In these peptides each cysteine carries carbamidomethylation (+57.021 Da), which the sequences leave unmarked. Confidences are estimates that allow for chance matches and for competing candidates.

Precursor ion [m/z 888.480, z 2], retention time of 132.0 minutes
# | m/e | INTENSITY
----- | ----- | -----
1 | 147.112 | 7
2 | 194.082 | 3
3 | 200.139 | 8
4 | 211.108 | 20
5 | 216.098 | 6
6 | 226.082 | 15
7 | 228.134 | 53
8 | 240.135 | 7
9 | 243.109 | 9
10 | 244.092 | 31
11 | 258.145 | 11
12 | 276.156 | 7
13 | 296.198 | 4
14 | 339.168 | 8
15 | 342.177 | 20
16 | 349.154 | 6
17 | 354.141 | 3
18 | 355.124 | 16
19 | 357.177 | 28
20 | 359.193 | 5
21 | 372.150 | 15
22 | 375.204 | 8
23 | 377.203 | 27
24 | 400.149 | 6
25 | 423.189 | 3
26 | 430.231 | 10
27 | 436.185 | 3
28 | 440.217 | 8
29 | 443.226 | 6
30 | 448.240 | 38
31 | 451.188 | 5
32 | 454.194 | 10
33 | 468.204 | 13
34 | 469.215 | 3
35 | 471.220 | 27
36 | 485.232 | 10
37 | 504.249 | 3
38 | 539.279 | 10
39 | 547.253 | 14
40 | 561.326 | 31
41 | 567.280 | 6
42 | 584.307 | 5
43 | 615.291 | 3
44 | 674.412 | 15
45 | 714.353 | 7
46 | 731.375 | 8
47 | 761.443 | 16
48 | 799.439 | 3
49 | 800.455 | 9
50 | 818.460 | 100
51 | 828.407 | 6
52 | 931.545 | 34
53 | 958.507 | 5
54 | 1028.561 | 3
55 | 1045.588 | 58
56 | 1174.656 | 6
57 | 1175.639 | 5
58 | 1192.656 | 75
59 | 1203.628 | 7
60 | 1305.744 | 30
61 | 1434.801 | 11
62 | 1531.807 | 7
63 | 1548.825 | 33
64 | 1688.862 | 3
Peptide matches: {"VQNELFNIGSLLATEK": "99%"}
Bond coverage: 14 of 15
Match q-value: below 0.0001
Protein: Corrinoid adenosyltransferase (B9G79_10860, A0A1Z3N985)
Residues: 70-85
Precursor neutral mass: 1774.945 Da
Residues whose order the peaks leave open: V1-Q2
Peak annotations:
147.112	y1+
200.139	a2+
211.108	b2-NH3+
216.098	NE-CO internal
226.082	NE-H2O internal
228.134	b2+
243.109	QN internal
244.092	NE internal
258.145	y2-H2O+
276.156	y2+
339.168	NEL-H2O internal
342.177	b3+
354.141	QNE-H2O internal
357.177	NEL internal
359.193	y3-H2O+
372.150	QNE internal
375.204	LFN internal
377.203	y3+
430.231	y4-H2O+
443.226	a4+
448.240	y4+
454.194	b4-NH3+
471.220	b4+
485.232	QNEL internal
561.326	y5+
567.280	b5-NH3+
584.307	b5+
674.412	y6+
714.353	b6-NH3+
731.375	b6+
761.443	y7+
800.455	y8-H2O+
818.460	y8+
931.545	y9+
958.507	b8+
1028.561	y10-NH3+
1045.588	y10+
1174.656	y11-H2O+
1175.639	y11-NH3+
1192.656	y11+
1305.744	y12+
1434.801	y13+
1531.807	y14-NH3+
1548.825	y14+

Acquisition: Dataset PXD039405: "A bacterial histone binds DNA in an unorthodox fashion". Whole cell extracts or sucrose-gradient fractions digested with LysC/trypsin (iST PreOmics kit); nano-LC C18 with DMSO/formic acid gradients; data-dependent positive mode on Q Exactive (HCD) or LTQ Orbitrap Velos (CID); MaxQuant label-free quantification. The peptides result from digestion with trypsin. The method of fragmentation was HCD.